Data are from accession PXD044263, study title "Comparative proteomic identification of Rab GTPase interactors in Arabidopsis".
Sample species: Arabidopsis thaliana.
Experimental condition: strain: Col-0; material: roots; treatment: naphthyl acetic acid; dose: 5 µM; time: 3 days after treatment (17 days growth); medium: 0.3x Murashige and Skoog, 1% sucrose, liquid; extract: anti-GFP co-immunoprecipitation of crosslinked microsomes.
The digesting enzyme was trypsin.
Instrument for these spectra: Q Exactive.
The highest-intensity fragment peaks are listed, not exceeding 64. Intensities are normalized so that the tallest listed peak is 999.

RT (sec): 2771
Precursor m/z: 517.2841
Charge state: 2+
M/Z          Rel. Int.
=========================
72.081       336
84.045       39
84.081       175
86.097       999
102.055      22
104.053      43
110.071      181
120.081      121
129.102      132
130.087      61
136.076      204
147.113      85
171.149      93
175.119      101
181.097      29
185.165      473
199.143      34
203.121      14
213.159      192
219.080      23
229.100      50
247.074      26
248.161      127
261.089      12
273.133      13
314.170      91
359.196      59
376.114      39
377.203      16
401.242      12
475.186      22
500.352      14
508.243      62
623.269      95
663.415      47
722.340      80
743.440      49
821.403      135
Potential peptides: {"IVVVDMETK": "99%"}
Molecular formula: C45H80N10O15S; Calculated mass: 1032.5525 Da; Share of listed intensity explained: 81%; Bonds covered: 7 of 8; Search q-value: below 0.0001; Precursor neutral mass: 1032.554 Da; Residues the ladder does not order: I1-V2
Fragment annotation:
m/z 72.081: V immonium
m/z 84.045: E-H2O immonium
m/z 84.081: K-NH3 immonium
m/z 86.097: L/I immonium
m/z 102.055: E immonium
m/z 104.053: M immonium
m/z 129.102: y1-H2O
m/z 130.087: y1-NH3
m/z 147.113: y1
m/z 171.149: internal VV-CO
m/z 185.165: a2
m/z 199.143: internal VV
m/z 213.159: b2
m/z 219.080: internal DM-CO
m/z 247.074: internal DM
m/z 248.161: y2
m/z 261.089: internal ME
m/z 314.170: internal VVD
m/z 359.196: y3-H2O
m/z 376.114: internal DME
m/z 377.203: y3
m/z 475.186: internal VDME
m/z 508.243: y4
m/z 623.269: y5
m/z 722.340: y6
m/z 821.403: y7